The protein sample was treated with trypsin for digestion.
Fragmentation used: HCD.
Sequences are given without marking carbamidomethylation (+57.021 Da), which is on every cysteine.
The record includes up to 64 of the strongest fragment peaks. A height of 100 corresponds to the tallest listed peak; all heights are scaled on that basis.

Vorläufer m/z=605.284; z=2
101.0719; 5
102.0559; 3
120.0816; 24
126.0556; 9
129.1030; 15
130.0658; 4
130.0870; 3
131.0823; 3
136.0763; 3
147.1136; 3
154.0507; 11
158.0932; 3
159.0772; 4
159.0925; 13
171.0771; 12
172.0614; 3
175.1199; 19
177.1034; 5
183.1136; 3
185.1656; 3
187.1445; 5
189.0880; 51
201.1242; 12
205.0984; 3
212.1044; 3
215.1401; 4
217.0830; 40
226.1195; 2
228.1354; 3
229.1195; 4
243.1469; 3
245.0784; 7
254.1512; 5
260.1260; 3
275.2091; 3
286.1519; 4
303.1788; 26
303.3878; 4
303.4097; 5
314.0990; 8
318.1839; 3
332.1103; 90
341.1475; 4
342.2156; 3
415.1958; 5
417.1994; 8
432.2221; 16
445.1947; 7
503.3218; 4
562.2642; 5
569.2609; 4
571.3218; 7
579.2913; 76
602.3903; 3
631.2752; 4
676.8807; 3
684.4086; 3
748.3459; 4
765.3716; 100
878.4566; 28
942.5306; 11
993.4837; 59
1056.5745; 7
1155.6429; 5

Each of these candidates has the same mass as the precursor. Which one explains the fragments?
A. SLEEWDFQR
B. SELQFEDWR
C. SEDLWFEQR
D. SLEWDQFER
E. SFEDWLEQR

SEDLWFEQR, choice C. Matched b and y fragment ions: 3 for A, 3 for B, 11 for C, 4 for D and 3 for E.

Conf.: 99%
Peak assignments:
* 175.12 = y1+
* 303.18 = y2+
* 432.22 = y3+
* 579.29 = y4+
* 765.37 = y5+
* 878.46 = y6+
* 993.48 = y7+
* 217.08 = b2+
* 332.11 = b3+
* 445.19 = b4+
* 631.28 = b5+
* 158.09 = y1-NH3+
* 286.15 = y2-NH3+
* 415.20 = y3-NH3+
* 562.26 = y4-NH3+
* 748.35 = y5-NH3+
* 314.10 = b3-H2O+
* 189.09 = a2+
* 417.20 = a4+
* 201.12 = DL-CO internal
* 229.12 = DL internal
* 245.08 = ED internal
* 101.07 = immonium Q
* 102.06 = immonium E
* 120.08 = immonium F
* 159.09 = immonium W